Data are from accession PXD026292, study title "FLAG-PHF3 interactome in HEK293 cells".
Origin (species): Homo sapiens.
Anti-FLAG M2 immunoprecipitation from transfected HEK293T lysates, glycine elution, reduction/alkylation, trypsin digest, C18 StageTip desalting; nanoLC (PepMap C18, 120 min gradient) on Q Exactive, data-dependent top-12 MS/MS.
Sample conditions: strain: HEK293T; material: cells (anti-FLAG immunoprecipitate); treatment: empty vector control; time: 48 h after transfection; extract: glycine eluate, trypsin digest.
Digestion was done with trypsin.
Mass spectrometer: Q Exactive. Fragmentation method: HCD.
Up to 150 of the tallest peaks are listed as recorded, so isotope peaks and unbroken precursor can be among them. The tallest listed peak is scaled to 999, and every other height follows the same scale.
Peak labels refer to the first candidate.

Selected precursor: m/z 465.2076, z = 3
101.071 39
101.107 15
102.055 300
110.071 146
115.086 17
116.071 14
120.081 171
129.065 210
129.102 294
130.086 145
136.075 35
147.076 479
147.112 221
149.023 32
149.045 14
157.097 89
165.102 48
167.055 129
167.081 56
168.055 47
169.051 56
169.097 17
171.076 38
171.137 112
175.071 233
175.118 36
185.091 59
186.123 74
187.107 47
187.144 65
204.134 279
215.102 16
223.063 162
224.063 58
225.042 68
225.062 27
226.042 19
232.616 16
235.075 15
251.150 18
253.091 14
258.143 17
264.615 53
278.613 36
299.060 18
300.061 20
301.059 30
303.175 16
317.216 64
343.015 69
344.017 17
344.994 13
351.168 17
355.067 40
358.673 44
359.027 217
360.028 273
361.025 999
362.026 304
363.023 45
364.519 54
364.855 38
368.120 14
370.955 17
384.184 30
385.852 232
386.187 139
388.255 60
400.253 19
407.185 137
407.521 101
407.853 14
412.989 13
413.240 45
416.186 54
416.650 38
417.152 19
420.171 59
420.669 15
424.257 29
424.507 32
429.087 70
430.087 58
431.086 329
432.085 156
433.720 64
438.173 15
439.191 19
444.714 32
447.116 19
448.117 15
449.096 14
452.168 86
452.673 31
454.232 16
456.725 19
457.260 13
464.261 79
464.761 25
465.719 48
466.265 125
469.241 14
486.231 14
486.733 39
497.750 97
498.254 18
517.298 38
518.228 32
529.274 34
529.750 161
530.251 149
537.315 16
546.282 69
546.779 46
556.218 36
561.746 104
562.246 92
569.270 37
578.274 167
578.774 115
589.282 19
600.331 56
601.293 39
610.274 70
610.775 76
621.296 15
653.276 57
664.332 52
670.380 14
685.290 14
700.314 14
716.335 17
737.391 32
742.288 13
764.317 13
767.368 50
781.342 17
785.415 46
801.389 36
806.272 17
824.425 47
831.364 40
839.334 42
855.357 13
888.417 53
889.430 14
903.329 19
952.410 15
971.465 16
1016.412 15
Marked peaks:
- 101.107: K immonium
- 102.055: E immonium
- 110.071: H immonium
- 129.102: y1-H2O+
- 130.086: y1-NH3+
- 147.076: a2+
- 147.112: y1+
- 175.071: b2+
- 186.123: y2-H2O+
- 187.107: y2-NH3+
- 204.134: y2+
- 317.216: y3+
- 388.255: y4+
- 407.185: y11+++
- 407.521: y11+++ isotope
- 407.853: y11+++ 2nd isotope
- 444.714: y8++
- 486.231: y9-CH4SO++
- 517.298: y5+
- 518.228: y9++
- 529.750: y10-CH4SO++
- 530.251: y10-CH4SO++ isotope
- 556.218: internal-PSM[Oxidation]SH
- 561.746: y10++
- 562.246: y10++ isotope
- 578.274: y11-CH4SO++
- 578.774: y11-CH4SO++ isotope
- 600.331: y6-CH4SO+
- 610.274: y11++
- 610.775: y11++ isotope
- 664.332: y6+
- 737.391: y7-CH4SO+
- 801.389: y7+
- 824.425: y8-CH4SO+
- 888.417: y8+
Peptide matches:
1. SSPSM[Oxidation]SHM[Oxidation]EALGK: near certain
Mods: oxidation on M5 and oxidation on M8; Elemental formula: C55H92N16O22S2; Mass error: -0.3 ppm; Explained intensity: 37%; Bonds covered: 11 of 12; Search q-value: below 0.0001; Protein: Calmodulin-regulated spectrin-associated protein 3 (CAMSAP3, Q9P1Y5); Location: 379-391; Organism: Homo sapiens; Neutral mass: 1392.601 Da